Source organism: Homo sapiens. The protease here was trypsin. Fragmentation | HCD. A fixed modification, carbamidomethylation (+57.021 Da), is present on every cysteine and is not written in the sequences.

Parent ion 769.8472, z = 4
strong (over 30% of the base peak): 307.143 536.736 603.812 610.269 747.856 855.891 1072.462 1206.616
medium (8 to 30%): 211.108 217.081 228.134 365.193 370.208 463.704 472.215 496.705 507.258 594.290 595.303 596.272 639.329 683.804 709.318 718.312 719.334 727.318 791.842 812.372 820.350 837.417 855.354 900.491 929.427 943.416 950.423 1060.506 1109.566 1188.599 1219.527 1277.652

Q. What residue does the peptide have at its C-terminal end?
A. K (lysine).

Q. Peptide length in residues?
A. It has 26 residues.

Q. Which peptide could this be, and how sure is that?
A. {"INHCRFDEFFSEGCAPGSKKDSSLCK": "99%"}

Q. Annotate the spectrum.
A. b2-NH3 at 211.108, SE internal at 217.081, b2 at 228.134, y2 at 307.143, b3 at 365.193, PGSK internal at 370.208, b7-NH3 2+ at 463.704, b7 2+ at 472.215, y4 at 507.258, b8 2+ at 536.736, y5 at 594.290, y11-NH3 2+ at 595.303, y11 2+ at 603.812, b9 2+ at 610.269, y12 2+ at 639.329, b10 2+ at 683.804, y6 at 709.318, b11-H2O 2+ at 718.312, b11 2+ at 727.318, y14 2+ at 747.856, b12 2+ at 791.842, y15 2+ at 812.372, b13 2+ at 820.350, y7 at 837.417, y16 2+ at 855.891, y17 2+ at 929.427, b7 at 943.416, y24 3+ at 950.423, b8 at 1072.462, y10 at 1109.566, y11-H2O at 1188.599, y11 at 1206.616, b9 at 1219.527, y12 at 1277.652

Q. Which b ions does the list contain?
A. b2, b3, b7, b8, b9, b10, b11, b12 and b13.